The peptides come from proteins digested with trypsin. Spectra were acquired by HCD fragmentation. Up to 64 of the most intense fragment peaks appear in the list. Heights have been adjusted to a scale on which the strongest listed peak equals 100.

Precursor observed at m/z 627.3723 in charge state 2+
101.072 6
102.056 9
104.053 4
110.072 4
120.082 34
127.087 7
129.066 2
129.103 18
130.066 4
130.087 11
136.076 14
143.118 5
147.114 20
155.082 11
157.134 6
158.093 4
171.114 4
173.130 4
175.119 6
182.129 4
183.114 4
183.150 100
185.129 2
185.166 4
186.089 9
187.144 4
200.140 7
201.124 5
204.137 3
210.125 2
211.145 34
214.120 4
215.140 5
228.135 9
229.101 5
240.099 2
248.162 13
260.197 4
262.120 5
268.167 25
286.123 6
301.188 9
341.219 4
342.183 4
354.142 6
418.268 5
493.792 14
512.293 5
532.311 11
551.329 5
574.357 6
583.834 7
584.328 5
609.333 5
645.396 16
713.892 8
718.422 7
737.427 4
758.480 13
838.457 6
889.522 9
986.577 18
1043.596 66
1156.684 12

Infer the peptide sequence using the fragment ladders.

Since the precursor at m/z 627.3723 has charge 2+, its neutral mass is 1252.730 Da.

y ladder from the C-terminus, baseline water + proton = 19.018:
y1 147.114: +128.096 = K
y2 248.162: +101.048 = T
y4 418.268: +170.106 = tentatively A + V, or G + L/I, order unknown
y5 532.311: +114.043 = N
y6 645.396: +113.085 = L/I
y7 758.480: +113.084 = L/I
y8 889.522: +131.042 = M
y9 986.577: +97.055 = P
y10 1043.596: +57.019 = G
y11 1156.684: +113.088 = L/I
Gap between the last y ion and the whole peptide (MH+): 97.05 = P

b series (read from the N-terminus; start 1.007, a proton):
b2 211.145: +210.138 = tentatively L/I + P, order unknown
b3 268.167: +57.022 = G

Putting the steps together: PLGPMLLN<gap 170.106>TK. This is not a full sequence. Each L may be isoleucine.

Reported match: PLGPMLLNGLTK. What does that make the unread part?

170.106: GL, 170.106 by calculation
Its calculated mass is 1252.721 Da, and the precursor gives 1252.730.

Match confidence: 99%
Labelled peaks: 104.05 -> imm. M, 127.09 -> GP-CO internal, 129.10 -> y1-H2O, 130.09 -> y1-NH3, 143.12 -> LG-CO internal, 147.11 -> y1, 155.08 -> GP internal, 171.11 -> LG internal, 183.15 -> a2, 187.14 -> LT-CO internal, 200.14 -> LN-CO internal, 211.15 -> b2, 215.14 -> LT internal, 228.14 -> LN internal, 229.10 -> PM internal, 248.16 -> y2, 268.17 -> b3, 286.12 -> GPM internal, 341.22 -> LLN internal, 418.27 -> y4, 493.79 -> y9++, 532.31 -> y5, 645.40 -> y6, 758.48 -> y7, 889.52 -> y8, 986.58 -> y9, 1043.60 -> y10, 1156.68 -> y11